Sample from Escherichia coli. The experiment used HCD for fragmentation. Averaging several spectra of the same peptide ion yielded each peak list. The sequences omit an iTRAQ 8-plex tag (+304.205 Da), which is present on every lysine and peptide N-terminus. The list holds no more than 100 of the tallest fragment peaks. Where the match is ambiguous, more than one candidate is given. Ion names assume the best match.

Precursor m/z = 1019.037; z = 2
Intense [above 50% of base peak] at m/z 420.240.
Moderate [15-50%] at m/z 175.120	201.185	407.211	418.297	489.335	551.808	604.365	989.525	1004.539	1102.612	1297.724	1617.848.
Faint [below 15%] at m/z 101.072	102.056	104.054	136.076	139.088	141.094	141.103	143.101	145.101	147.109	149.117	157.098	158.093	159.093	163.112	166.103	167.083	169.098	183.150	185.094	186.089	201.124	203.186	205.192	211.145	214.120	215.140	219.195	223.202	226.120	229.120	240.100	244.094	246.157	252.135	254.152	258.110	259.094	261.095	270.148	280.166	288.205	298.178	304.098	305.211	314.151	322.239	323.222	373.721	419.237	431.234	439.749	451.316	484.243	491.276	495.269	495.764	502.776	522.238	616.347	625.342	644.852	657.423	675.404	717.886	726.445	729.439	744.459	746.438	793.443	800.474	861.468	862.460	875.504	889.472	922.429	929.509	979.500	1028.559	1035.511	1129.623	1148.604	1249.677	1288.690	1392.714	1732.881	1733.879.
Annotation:
b1	420.240
y14	1617.848
y1	175.120
y3	407.211
imm. M	104.054
y4	522.238
cleaved tag	305.211
imm. Q	101.072
y9	1035.511
y1-NH3	158.093
y8	922.429
y10	1148.604
b5	889.472
y12	1392.714
Ranked matches:
* DPQMLLITAIDDTMR (99%)
PTMs: only the fixed ones
Chemical formula: C80[13C]7H149N22[15N]O28S2
Calculated monoisotopic mass: 2036.0589 Da
From protein: Uncharacterized protein YmgD (ymgD, P0AB46)
Position in protein: 90-104
Organism: Escherichia coli